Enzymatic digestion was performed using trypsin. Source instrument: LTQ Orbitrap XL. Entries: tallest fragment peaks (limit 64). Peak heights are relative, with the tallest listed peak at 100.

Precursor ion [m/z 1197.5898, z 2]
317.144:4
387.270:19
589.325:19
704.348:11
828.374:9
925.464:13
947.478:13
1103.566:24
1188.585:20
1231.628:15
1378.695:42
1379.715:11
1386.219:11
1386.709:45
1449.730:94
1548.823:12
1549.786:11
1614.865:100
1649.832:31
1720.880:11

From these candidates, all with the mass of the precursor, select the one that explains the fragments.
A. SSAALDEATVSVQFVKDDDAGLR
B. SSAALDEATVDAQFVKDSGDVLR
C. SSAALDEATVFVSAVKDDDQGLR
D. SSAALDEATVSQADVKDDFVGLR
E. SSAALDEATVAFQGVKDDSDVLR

E, SSAALDEATVAFQGVKDDSDVLR.

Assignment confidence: very high
Fragment assignments:
317.144  b4
387.270  y3
589.325  y5
704.348  y6
828.374  b9-H2O
925.464  y17²⁺
947.478  y8
1103.566  y10
1188.585  prec-H2O²⁺
1231.628  y11
1378.695  y12
1449.730  y13
1649.832  y15
1720.880  y16